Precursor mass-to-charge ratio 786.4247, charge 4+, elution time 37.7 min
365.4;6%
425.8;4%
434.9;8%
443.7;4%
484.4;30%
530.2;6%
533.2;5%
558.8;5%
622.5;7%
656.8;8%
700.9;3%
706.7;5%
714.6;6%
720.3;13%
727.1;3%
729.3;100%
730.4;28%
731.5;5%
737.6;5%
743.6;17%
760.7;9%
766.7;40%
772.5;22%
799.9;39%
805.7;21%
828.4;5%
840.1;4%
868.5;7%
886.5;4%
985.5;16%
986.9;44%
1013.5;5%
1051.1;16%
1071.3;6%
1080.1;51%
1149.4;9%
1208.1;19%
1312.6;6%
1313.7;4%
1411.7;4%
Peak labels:
| m/z | ion |
|---|---|
| 533.2 | y4 |
| 729.3 | y6 +PV |
| 828.4 | y7 +V |
| 1080.1 | y19^2 |
| 720.3 | y19^3 |
| 530.2 | b4 |
| 886.5 | b8 |
| 985.5 | b9 +V |
| 840.1 | b15^2 |
| 986.9 | b18^2 +HGV |
| 1051.1 | b19^2 +Q |
| 799.9 | y22-H2O^3 |
| 868.5 | b8-H2O |
| 1149.4 | b21-H2O^2 |
| 1208.1 | y22^2 or b22^2 |
| 730.4 | y6 13C |
Candidate: [TMT6plex]-TAGAPTGTVPQQLQVHGVQQSVPVTQER - 0.90
Modifications: a TMT 6/10/11-plex tag on the N-terminus
Elemental formula: C132[13C]4H225N40[15N]O44
Monoisotopic mass: 3141.6734 Da
Bond coverage: 9 of 27
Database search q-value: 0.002
Protein's organism: Homo sapiens
Neutral mass: 3141.670 Da
Stretches of unproven order: T1-A4, P5-T8, P10-V15, H16-V18, Q20-S21, P23-V24, T25-R28

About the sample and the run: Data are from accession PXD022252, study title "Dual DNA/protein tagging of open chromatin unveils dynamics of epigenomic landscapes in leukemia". In terms of species, the sample is from Homo sapiens. The proteins were cleaved with trypsin. Tandem mass spectra were obtained on LTQ Orbitrap by means of CID fragmentation. Low-resolution MS/MS; allow 0.5 m/z on fragment masses.